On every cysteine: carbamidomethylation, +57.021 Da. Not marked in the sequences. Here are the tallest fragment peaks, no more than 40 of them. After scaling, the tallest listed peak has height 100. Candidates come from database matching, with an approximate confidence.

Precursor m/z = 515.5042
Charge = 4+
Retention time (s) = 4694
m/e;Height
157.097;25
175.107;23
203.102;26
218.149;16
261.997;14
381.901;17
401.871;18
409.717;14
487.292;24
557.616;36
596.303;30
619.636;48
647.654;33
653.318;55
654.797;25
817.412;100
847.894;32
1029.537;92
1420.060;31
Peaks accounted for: y2 218.149; y7 817.412; y10 2+ 596.303; y14 3+ 557.616; y16 3+ 619.636; y17 3+ 653.318; b2 203.102; b15 2+ 847.894; a2 175.107
Suggested sequence: TTGEHEVNFQVHSEVFAK
Assignment confidence: probable
Other possibilities: n/a
Mods: none; Backbone bonds with an ion: 7 of 17; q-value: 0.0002

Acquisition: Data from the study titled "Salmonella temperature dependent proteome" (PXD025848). The material is from Salmonella enterica subsp. enterica serovar Typhimurium str. 14028S. Cleaved with trypsin. Acquisition instrument: Q Exactive.